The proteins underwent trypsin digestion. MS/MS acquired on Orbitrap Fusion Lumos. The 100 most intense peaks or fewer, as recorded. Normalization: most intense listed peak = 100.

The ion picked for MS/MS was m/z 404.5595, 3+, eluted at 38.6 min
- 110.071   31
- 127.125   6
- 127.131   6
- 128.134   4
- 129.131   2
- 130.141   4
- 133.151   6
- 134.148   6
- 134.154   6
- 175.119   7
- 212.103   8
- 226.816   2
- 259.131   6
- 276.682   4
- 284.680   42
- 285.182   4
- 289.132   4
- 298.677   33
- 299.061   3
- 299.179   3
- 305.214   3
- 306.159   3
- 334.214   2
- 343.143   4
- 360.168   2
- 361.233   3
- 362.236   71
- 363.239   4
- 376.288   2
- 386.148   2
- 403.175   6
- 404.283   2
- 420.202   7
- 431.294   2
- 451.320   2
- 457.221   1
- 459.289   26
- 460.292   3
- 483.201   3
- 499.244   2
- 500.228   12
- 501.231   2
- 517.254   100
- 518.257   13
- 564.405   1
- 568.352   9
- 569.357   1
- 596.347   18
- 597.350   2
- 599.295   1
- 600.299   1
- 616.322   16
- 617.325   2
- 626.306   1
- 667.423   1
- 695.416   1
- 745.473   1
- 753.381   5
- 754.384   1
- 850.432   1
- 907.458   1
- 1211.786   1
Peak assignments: 110.071 (imm. H), 127.125 (tag reporter), 127.131 (tag reporter), 128.134 (tag reporter), 129.131 (tag reporter), 130.141 (tag reporter), 133.151 (tag reporter), 134.148 (tag reporter), 134.154 (tag reporter), 175.119 (y(1)), 212.103 (internal PN), 259.131 (y(4)^2), 289.132 (y(2)-17), 298.677 (b(3)^2), 299.179 (b(3)^2+i), 305.214 (whole tag), 306.159 (y(2)), 343.143 (internal PNM), 362.236 (b(1)), 363.239 (b(1)+i), 420.202 (y(3)), 431.294 (a(2)), 459.289 (b(2)), 460.292 (b(2)+i), 499.244 (y(4)-18), 500.228 (y(4)-17), 501.231 (y(4)-17+i), 517.254 (y(4)), 518.257 (y(4)+i), 568.352 (a(3)), 569.357 (a(3)+i), 596.347 (b(3)), 597.350 (b(3)+i), 599.295 (y(5)-17), 600.299 (y(5)-17+i), 616.322 (y(5)), 617.325 (y(5)+i), 667.423 (a(4)), 695.416 (b(4)), 753.381 (y(6)), 754.384 (y(6)+i), 850.432 (y(7))
Peptide: (+304.21)-GPHVPNMR
How sure: secure
Monoisotopic mass: 1210.6566 Da; Precursor mass error: +0.1 ppm; Intensity explained: 84%; Bonds covered: 7 of 7; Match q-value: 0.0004; Precursor neutral mass: 1210.657 Da